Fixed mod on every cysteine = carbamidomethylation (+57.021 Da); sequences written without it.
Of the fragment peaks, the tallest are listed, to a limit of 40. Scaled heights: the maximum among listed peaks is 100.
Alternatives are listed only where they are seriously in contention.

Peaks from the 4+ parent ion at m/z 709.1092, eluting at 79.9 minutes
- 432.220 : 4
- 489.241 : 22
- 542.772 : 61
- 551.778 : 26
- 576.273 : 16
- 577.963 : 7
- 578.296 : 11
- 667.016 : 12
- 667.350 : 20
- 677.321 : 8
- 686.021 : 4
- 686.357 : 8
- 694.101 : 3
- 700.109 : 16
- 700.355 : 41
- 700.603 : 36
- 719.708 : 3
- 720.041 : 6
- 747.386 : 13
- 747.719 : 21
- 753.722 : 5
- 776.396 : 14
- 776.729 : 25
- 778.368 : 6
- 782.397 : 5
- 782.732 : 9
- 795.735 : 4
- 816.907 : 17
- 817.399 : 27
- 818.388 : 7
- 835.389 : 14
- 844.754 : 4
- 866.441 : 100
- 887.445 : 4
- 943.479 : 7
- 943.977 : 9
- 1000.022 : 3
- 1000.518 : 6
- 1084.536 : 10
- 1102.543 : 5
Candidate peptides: {"RGPPQAGEEGPRDATLVPGLGTTSGEQR": "90%"}
Mods: none
Molecular formula: C117H193N39O43
Calculated monoisotopic mass: 2832.4114 Da
Precursor mass error: -1.3 ppm
Explained intensity: 64%
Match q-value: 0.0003
Fragment annotation: 432.220 is y(3) | 489.241 is y(4) | 576.273 is y(5) | 677.321 is y(6) | 778.368 is y(7) | 835.389 is y(8) | 1102.543 is y(11) | 551.778 is y(11) 2+ | 816.907 is b(16) 2+ | 866.441 is b(17) 2+ | 577.963 is b(17) 3+ | 943.479 is b(19) 2+ | 1000.022 is b(20) 2+ | 667.016 is b(20) 3+ | 686.021 is b(21) 3+ | 719.708 is b(22) 3+ | 782.397 is b(24) 3+ | 1084.536 is y(11)-H2O | 542.772 is y(11)-H2O 2+ | 578.296 is b(17) 3+ M+1 | 667.350 is b(20) 3+ M+1 | 686.357 is b(21) 3+ M+1 | 720.041 is b(22) 3+ M+1 | 782.732 is b(24) 3+ M+1 | 943.977 is b(19) 2+ M+1 | 1000.518 is b(20) 2+ M+1

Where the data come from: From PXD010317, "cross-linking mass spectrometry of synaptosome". Sample origin: Mus musculus. Conditions of this sample: run type: fraction series; strain: C57BL/6; material: hippocampus; extract: synaptosome fraction; treatment: DSSO cross-linking; fraction: SCX fraction 18. The digestion used trypsin. The fragmentation method was CID, and the measurements were made on LTQ Orbitrap Elite.